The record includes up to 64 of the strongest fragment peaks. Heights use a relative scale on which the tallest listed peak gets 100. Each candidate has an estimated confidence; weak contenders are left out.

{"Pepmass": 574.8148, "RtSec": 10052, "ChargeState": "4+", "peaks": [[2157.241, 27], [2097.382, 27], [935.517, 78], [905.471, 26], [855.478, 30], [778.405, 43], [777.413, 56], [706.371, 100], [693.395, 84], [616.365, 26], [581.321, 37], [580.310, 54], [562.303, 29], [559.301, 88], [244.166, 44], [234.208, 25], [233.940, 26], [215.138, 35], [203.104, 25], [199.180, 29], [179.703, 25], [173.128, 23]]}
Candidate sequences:
  IEHSLLLEILTEQAFGT(-h2o)MIR | 0.35
Precursor neutral mass: 2295.230 Da
Assigned peaks: 215.138: a2 | 559.301: y5 | 562.303: b5-18 | 580.310: b5 | 693.395: b6 | 706.371: y6 | 777.413: y7 | 905.471: y8 | 935.517: b8

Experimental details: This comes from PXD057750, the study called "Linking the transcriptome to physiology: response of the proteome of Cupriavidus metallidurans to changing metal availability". Species sampled: Cupriavidus metallidurans CH34. Experimental condition: medium: Tris-buffered mineral salt medium with sodium gluconate. Enzyme used for proteolysis: trypsin. Acquisition details: instrument Orbitrap Exploris 480, fragmentation HCD.